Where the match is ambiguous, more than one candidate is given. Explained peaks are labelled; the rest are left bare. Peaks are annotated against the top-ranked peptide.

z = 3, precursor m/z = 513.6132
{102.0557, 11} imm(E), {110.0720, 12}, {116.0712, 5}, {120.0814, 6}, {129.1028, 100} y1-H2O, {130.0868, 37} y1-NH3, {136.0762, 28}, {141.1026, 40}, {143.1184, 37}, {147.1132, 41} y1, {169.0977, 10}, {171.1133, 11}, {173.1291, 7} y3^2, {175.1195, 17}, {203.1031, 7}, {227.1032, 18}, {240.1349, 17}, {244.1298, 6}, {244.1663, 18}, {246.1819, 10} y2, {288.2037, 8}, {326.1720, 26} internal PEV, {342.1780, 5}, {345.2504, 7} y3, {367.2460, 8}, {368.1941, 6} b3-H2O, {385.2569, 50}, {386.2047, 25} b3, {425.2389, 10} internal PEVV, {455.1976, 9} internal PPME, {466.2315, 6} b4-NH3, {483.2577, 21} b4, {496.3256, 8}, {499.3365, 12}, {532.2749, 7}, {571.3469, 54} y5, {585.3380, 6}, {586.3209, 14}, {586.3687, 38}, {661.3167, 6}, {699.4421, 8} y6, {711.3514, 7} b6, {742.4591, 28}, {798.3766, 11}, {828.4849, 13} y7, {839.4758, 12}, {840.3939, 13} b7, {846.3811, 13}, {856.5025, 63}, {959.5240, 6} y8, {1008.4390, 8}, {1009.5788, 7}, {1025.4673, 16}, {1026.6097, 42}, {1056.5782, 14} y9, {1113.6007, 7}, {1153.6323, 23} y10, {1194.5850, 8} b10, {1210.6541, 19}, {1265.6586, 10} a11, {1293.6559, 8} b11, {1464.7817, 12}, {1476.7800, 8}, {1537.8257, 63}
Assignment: K[+57.0215]EAPPMEKPEVVK, probability 0.35; else KE[+57.0215]APPMEKPEVVK, probability 0.20; else [+57.0215]-KEAPPMEKPEVVK, probability 0.15
The site of the modification is ambiguous.
Observed mass: 1537.818 Da

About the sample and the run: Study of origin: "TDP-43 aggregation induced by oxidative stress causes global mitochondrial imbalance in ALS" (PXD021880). The sample was taken from Mus musculus. The peptides result from digestion with trypsin. Measurements were performed with Q Exactive HF as the instrument. Charge deconvolution was applied to those fragments whose charge was readable.